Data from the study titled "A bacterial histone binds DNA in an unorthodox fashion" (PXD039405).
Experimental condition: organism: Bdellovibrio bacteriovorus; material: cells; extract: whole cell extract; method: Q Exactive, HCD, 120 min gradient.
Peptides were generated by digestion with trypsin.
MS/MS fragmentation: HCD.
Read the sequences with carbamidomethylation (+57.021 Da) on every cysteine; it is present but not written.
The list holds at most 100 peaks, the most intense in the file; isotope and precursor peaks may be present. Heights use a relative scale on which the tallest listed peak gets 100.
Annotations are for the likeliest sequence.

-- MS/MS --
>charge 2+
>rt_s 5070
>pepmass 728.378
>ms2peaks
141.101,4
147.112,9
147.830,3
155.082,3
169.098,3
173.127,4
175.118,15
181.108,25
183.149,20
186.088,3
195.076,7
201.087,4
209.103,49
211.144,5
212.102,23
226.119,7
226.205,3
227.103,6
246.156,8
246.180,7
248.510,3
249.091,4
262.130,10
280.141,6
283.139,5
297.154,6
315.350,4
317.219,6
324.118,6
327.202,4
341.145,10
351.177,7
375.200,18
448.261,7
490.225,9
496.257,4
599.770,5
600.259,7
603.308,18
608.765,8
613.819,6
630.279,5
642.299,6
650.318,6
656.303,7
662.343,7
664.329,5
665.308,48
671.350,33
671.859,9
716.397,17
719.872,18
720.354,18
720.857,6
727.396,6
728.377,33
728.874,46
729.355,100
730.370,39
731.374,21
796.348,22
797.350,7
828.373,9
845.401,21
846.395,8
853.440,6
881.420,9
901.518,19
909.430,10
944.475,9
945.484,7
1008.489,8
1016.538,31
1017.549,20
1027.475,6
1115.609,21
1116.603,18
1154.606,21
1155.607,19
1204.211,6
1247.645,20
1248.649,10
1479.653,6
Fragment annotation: y(1) (147.112), a(2) (181.108), b(2) (209.103), y(2) (246.180), b(3)-H2O (262.130), b(3) (280.141), y(3) (317.219), NIV internal (327.202), b(4) (351.177), y(4) (448.261), precursor-NH3++ (719.872), precursor++ (728.377), precursor++ 13C (728.874), b(8) (796.348), b(8) 13C (797.350), b(9) (909.430), b(10) (1008.489), y(12) (1247.645), y(12) 13C (1248.649)
Best candidate: HAAAMAENIVMAVK
Assignment confidence: 0.99
Chemical formula: C62H106N18O18S2
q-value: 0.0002
Protein: Multifunctional fusion protein (rsfS, A0A150WQH7)
Protein positions: 266-279
Neutral mass: 1454.741 Da
Order not fixed by the main ion series: H1-A2, M5-N8